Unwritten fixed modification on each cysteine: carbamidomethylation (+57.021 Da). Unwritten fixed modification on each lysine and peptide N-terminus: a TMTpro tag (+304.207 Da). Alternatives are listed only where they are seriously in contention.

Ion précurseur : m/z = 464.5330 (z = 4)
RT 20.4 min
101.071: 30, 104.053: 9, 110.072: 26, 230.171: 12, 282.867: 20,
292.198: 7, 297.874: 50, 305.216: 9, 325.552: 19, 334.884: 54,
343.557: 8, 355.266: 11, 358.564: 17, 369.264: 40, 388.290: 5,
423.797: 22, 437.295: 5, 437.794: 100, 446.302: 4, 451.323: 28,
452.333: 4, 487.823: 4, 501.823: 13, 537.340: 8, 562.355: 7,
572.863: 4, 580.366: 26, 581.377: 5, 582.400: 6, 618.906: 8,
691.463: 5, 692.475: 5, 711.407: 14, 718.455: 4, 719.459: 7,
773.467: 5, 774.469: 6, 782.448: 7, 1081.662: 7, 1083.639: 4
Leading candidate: KHQAAMEK
Est. probability: 0.99
Other contenders: none in contention
Modifications: only the fixed ones; Formula: C63[13C]21H142N16[15N]6O21S; Backbone bonds with an ion: 7 of 7; Source protein: Serine/threonine-protein kinase TAO1 (Taok1, Q5F2E8); Location: 517-524; Observed mass: 1854.103 Da; Order taken from the database: none
Peak labels:
| m/z | ion |
|---|---|
| 101.071 | Imm-Q |
| 104.053 | Imm-M |
| 110.072 | Imm-H |
| 292.198 | b_2(3+) |
| 305.216 | whole tag |
| 334.884 | b_3(3+) |
| 358.564 | b_4(3+) |
| 369.264 | b_1(2+) |
| 437.794 | b_2(2+) |
| 451.323 | y_1 |
| 501.823 | b_3(2+) |
| 537.340 | b_4(2+) |
| 562.355 | y_2-H2O |
| 572.863 | b_5(2+) |
| 580.366 | y_2 |
| 711.407 | y_3 |
| 782.448 | y_4 |

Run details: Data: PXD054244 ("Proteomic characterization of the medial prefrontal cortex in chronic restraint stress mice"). The material is from Mus musculus. Sample details: material: medial prefrontal cortex. The peptides come from proteins digested with trypsin. The spectra were recorded on Orbitrap Fusion Lumos.